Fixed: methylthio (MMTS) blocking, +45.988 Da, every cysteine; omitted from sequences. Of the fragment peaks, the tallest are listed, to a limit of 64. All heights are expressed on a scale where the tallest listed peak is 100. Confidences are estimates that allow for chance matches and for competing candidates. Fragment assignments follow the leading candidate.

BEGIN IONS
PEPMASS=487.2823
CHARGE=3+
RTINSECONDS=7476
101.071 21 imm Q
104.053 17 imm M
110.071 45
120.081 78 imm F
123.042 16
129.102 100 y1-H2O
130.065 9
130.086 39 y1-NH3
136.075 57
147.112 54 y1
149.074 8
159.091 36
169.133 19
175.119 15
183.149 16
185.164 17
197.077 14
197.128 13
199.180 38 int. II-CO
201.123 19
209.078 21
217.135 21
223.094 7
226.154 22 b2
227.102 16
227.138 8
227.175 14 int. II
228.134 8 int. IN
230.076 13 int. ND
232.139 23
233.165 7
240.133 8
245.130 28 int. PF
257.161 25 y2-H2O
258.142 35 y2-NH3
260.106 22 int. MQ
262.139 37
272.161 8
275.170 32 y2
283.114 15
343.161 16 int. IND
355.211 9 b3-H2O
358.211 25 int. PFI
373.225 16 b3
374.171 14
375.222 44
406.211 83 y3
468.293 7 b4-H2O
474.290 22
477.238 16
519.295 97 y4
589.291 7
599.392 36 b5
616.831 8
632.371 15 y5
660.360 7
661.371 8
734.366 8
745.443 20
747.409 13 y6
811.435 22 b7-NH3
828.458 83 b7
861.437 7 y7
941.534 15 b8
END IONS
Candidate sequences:
1) KPFIINDLIMQK	99%
Mods: none | Molecular formula: C68H114N16O17S | Mass error: -1.2 ppm | Share of listed intensity explained: 62% | Taxon: Saccharomyces cerevisiae | Neutral mass: 1458.825 Da | Residues whose order the peaks leave open: K1-P2

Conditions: Sample species: Saccharomyces cerevisiae. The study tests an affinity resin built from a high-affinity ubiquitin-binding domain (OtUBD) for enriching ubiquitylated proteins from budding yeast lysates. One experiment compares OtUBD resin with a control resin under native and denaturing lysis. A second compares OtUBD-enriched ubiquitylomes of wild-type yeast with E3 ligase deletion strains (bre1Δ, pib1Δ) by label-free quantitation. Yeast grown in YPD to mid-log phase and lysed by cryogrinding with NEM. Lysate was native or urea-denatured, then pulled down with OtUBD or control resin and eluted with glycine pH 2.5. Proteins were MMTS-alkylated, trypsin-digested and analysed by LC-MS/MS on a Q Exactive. Conditions of this sample: material: whole cell lysate, affinity pulldown eluate; medium: YPD; time: mid-exponential phase. The digesting enzyme was trypsin. For these measurements the instrument was Q Exactive.